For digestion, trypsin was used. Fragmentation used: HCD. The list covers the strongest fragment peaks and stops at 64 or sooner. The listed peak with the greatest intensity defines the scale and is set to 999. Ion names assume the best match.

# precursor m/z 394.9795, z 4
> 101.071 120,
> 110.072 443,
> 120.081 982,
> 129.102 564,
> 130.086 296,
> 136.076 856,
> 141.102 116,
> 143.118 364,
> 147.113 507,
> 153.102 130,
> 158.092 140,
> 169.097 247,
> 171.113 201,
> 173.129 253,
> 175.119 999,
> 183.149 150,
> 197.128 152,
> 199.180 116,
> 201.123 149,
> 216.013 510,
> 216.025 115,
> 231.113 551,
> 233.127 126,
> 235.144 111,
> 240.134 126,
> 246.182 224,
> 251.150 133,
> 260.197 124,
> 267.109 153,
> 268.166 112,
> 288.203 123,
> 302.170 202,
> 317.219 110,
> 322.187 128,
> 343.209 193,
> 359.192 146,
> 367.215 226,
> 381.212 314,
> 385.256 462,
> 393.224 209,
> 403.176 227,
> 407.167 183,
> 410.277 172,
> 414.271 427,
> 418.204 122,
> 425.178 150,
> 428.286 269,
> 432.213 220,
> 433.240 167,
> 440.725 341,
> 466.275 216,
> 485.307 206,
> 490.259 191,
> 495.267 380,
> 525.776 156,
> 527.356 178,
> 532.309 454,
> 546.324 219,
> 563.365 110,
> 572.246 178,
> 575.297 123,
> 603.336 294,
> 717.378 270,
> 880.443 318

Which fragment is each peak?
175.119 → y_1
136.076 → immonium Y
110.072 → immonium H
440.725 → y_6++
880.443 → y_6
603.336 → y_4
717.378 → y_5
428.286 → b_4
432.213 → y_6-NH3++
466.275 → y_3
302.170 → y_4++
490.259 → y_7++
527.356 → b_5
410.277 → b_4-H2O
525.776 → y_8++
359.192 → y_5++
158.092 → y_1-NH3

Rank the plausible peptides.
* KVLSVAVYNHYKR | 0.99
Further peaks fit a co-eluting peptide: EHSAFQAPAVK [z=3] - y_1 147.113, y_2 246.182, b_2 267.109, y_3 317.219, y_4 414.271, b_4 425.178, y_5 485.307, b_5 572.246